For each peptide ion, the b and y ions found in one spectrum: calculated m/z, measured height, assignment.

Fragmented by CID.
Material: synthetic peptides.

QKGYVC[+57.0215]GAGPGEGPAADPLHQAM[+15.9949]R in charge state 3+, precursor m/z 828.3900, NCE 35
ion at 314.18, 3 "b3"
ion at 329.66, 5 "y5^2"
ion at 368.68, 1 "b6^2"
ion at 386.20, 1 "y6^2"
ion at 393.19, 4 "y3"
ion at 432.71, 3 "b8^2"
ion at 434.73, 34 "y7^2"
ion at 461.22, 1 "b9^2"
ion at 492.24, 3 "y8^2"
ion at 509.74, 1 "b10^2"
ion at 521.25, 7 "y4"
ion at 527.76, 4 "y9^2"
ion at 538.25, 3 "b11^2"
ion at 576.31, 4 "b5"
ion at 602.77, 4 "b12^2"
ion at 611.80, 12 "y11^2"
ion at 631.29, 4 "b13^2"
ion at 640.31, 28 "y12^2"
ion at 658.31, 13 "y5"
ion at 679.81, 4 "b14^2"
ion at 704.84, 5 "y13^2"
ion at 715.33, 11 "b15^2"
ion at 733.35, 7 "y14^2"
ion at 736.34, 7 "b6"
ion at 771.39, 8 "y6"
ion at 781.87, 25 "y15^2"
ion at 793.37, 9 "b7"
ion at 808.36, 11 "b17^2"
ion at 810.38, 100 "y16^2"
ion at 845.90, 7 "y17^2"
ion at 856.89, 3 "b18^2"
ion at 864.40, 3 "b8"
ion at 868.45, 30 "y7"
ion at 874.41, 25 "y18^2"
ion at 913.43, 5 "b19^2"
ion at 921.42, 4 "b9"
ion at 954.43, 45 "y19^2"
ion at 981.96, 1 "b20^2"
ion at 983.47, 11 "y8"
ion at 1003.96, 21 "y20^2"
ion at 1018.48, 3 "b10"
ion at 1045.99, 3 "b21^2"
ion at 1054.51, 5 "y9"
ion at 1075.50, 1 "b11"
ion at 1081.51, 3 "b22^2"
ion at 1085.49, 7 "y21^2"
ion at 1114.00, 41 "y22^2"
ion at 1125.55, 4 "y10"
ion at 1155.03, 1 "b23^2"
ion at 1178.05, 1 "y23^2"
ion at 1204.54, 3 "b12"
ion at 1222.60, 4 "y11"
ion at 1261.56, 1 "b13"
ion at 1279.62, 3 "y12"
ion at 1615.72, 3 "b17"

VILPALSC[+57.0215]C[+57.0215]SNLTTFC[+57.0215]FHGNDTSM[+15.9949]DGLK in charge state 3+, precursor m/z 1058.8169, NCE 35
ion at 494.33, 3 "b5"
ion at 607.42, 3 "b6"
ion at 749.31, 3 "y13^2"
ion at 873.37, 3 "y15^2"
ion at 923.89, 6 "y16^2"
ion at 1037.45, 9 "y18^2"
ion at 1160.99, 9 "y20^2"
ion at 1241.00, 14 "y21^2"
ion at 1284.52, 40 "y22^2"
ion at 1341.06, 14 "y23^2"
ion at 1376.58, 6 "y24^2"
ion at 1425.10, 100 "y25^2"
ion at 1481.65, 11 "y26^2"

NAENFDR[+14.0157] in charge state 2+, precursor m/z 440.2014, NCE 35
ion at 186.09, 39 "b2"
ion at 189.13, 21 "y1"
ion at 283.14, 2 "y4^2"
ion at 304.16, 22 "y2"
ion at 315.13, 26 "b3"
ion at 347.66, 5 "y5^2"
ion at 383.18, 29 "y6^2"
ion at 429.17, 16 "b4"
ion at 451.23, 19 "y3"
ion at 565.27, 72 "y4"
ion at 576.24, 5 "b5"
ion at 691.27, 18 "b6"
ion at 694.32, 100 "y5"
ion at 765.35, 5 "y6"

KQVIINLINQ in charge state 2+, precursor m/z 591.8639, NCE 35
ion at 261.12, 43 "y2"
ion at 356.23, 7 "b3"
ion at 374.20, 13 "y3"
ion at 405.27, 4 "b7^2"
ion at 461.81, 8 "b8^2"
ion at 469.31, 27 "b4"
ion at 487.29, 10 "y4"
ion at 518.83, 12 "b9^2"
ion at 582.40, 89 "b5"
ion at 601.33, 15 "y5"
ion at 696.44, 15 "b6"
ion at 714.41, 22 "y6"
ion at 809.52, 30 "b7"
ion at 827.50, 9 "y7"
ion at 922.61, 100 "b8"
ion at 926.57, 2 "y8"
ion at 1036.65, 32 "b9"
ion at 1054.63, 2 "y9"

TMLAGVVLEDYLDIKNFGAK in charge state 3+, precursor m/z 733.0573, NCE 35
ion at 233.10, 4 "b2"
ion at 346.18, 5 "b3"
ion at 417.22, 3 "b4"
ion at 446.75, 1 "y8^2"
ion at 573.31, 3 "b6"
ion at 584.82, 1 "y10^2"
ion at 642.34, 2 "y11^2"
ion at 672.37, 2 "b7"
ion at 706.86, 4 "y12^2"
ion at 763.40, 11 "y13^2"
ion at 785.46, 1 "b8"
ion at 812.93, 26 "y14^2"
ion at 862.47, 7 "y15^2"
ion at 890.98, 48 "y16^2"
ion at 892.49, 18 "y8"
ion at 926.50, 49 "y17^2"
ion at 983.04, 100 "y18^2"

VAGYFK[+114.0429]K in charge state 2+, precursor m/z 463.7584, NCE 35
ion at 147.11, 2 "y1"
ion at 171.11, 23 "b2"
ion at 228.13, 7 "b3"
ion at 350.19, 2 "y4^2"
ion at 378.71, 13 "y5^2"
ion at 389.25, 9 "y2"
ion at 390.71, 3 "b6^2"
ion at 391.20, 12 "b4"
ion at 414.22, 18 "y6^2"
ion at 536.32, 54 "y3"
ion at 538.27, 5 "b5"
ion at 699.38, 8 "y4"
ion at 756.40, 100 "y5"
ion at 780.40, 6 "b6"
ion at 827.44, 14 "y6"

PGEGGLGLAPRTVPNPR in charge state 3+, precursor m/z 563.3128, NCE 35
ion at 284.12, 6 "b3"
ion at 341.15, 2 "b4"
ion at 468.77, 5 "y8^2"
ion at 483.27, 5 "y4"
ion at 504.29, 9 "y9^2"
ion at 511.25, 3 "b6"
ion at 553.80, 2 "b12^2"
ion at 589.34, 34 "y11^2"
ion at 603.34, 2 "b13^2"
ion at 645.89, 9 "y12^2"
ion at 674.40, 17 "y13^2"
ion at 681.36, 1 "b8"
ion at 683.38, 1 "y6"
ion at 702.91, 64 "y14^2"
ion at 708.88, 2 "b15^2"
ion at 752.39, 1 "b9"
ion at 767.43, 54 "y15^2"
ion at 795.94, 100 "y16^2"

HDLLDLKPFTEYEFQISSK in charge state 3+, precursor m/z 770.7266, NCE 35
ion at 240.13, 6 "b4^2"
ion at 253.09, 9 "b2"
ion at 321.18, 11 "y3"
ion at 355.20, 17 "y6^2"
ion at 366.18, 9 "b3"
ion at 434.26, 6 "y4"
ion at 466.76, 6 "b8^2"
ion at 479.26, 11 "b4"
ion at 562.32, 11 "y5"
ion at 590.82, 17 "b10^2"
ion at 594.29, 51 "b5"
ion at 616.30, 3 "y10^2"
ion at 655.34, 34 "b11^2"
ion at 689.83, 17 "y11^2"
ion at 707.37, 57 "b6"
ion at 709.39, 26 "y6"
ion at 736.87, 26 "b12^2"
ion at 738.36, 100 "y12^2"
ion at 801.40, 9 "b13^2"
ion at 802.40, 9 "y13^2"
ion at 835.47, 17 "b7"
ion at 838.43, 6 "y7"
ion at 858.95, 57 "y14^2"
ion at 874.93, 11 "b14^2"
ion at 916.46, 17 "y15^2"
ion at 932.52, 23 "b8"
ion at 938.96, 11 "b15^2"
ion at 973.00, 20 "y16^2"
ion at 995.50, 17 "b16^2"
ion at 1001.49, 11 "y8"
ion at 1029.54, 54 "y17^2"
ion at 1039.02, 17 "b17^2"
ion at 1082.53, 31 "b18^2"
ion at 1130.54, 9 "y9"
ion at 1231.58, 11 "y10"
ion at 1475.71, 11 "y12"

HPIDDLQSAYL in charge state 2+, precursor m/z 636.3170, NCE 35
ion at 295.17, 21 "y2"
ion at 453.23, 5 "y4"
ion at 489.24, 22 "b9^2"
ion at 570.77, 100 "b10^2"
ion at 581.29, 2 "y5"
ion at 691.34, 2 "b6"
ion at 819.40, 9 "b7"
ion at 906.43, 3 "b8"
ion at 977.47, 50 "b9"
ion at 1140.53, 3 "b10"

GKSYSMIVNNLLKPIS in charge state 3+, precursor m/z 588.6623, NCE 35
ion at 316.19, 15 "y3"
ion at 384.19, 1 "b7^2"
ion at 433.73, 1 "b8^2"
ion at 444.28, 19 "y4"
ion at 449.77, 5 "y8^2"
ion at 490.75, 3 "b9^2"
ion at 499.31, 4 "y9^2"
ion at 523.25, 2 "b5"
ion at 547.77, 11 "b10^2"
ion at 555.85, 3 "y10^2"
ion at 557.37, 55 "y5"
ion at 604.31, 24 "b11^2"
ion at 654.29, 4 "b6"
ion at 660.85, 9 "b12^2"
ion at 670.45, 7 "y6"
ion at 724.90, 57 "b13^2"
ion at 767.38, 9 "b7"
ion at 773.43, 6 "b14^2"
ion at 784.49, 4 "y7"
ion at 829.97, 100 "b15^2"
ion at 866.44, 6 "b8"
ion at 898.54, 4 "y8"
ion at 980.49, 2 "b9"
ion at 1094.53, 3 "b10"
ion at 1207.61, 1 "b11"
ion at 1320.70, 5 "b12"

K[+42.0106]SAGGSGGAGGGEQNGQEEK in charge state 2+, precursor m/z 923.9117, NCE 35
ion at 276.16, 3 "y2"
ion at 329.18, 8 "b3"
ion at 386.20, 4 "b4"
ion at 386.68, 12 "b10^2"
ion at 405.20, 8 "y3"
ion at 443.22, 3 "b5"
ion at 443.70, 2 "b12^2"
ion at 530.26, 3 "b6"
ion at 533.26, 5 "y4"
ion at 572.25, 2 "b14^2"
ion at 587.28, 2 "b7"
ion at 590.28, 33 "y5"
ion at 644.30, 4 "b8"
ion at 659.29, 3 "y14^2"
ion at 704.32, 32 "y6"
ion at 715.34, 12 "b9"
ion at 721.82, 1 "b17^2"
ion at 731.31, 3 "y16^2"
ion at 759.82, 13 "y17^2"
ion at 772.36, 6 "b10"
ion at 786.34, 16 "b18^2"
ion at 795.34, 59 "y18^2"
ion at 829.38, 8 "b11"
ion at 832.38, 20 "y7"
ion at 838.86, 10 "y19^2"
ion at 850.86, 3 "b19^2"
ion at 886.40, 5 "b12"
ion at 961.42, 11 "y8"
ion at 1015.44, 14 "b13"
ion at 1018.44, 25 "y9"
ion at 1075.47, 32 "y10"
ion at 1132.49, 100 "y11"
ion at 1143.50, 17 "b14"
ion at 1203.52, 24 "y12"
ion at 1257.55, 16 "b15"
ion at 1260.55, 26 "y13"
ion at 1314.57, 5 "b16"
ion at 1317.57, 42 "y14"
ion at 1404.60, 17 "y15"
ion at 1442.63, 9 "b17"
ion at 1461.62, 18 "y16"
ion at 1518.64, 28 "y17"
ion at 1571.67, 9 "b18"
ion at 1589.68, 11 "y18"
ion at 1676.71, 2 "y19"
ion at 1700.71, 7 "b19"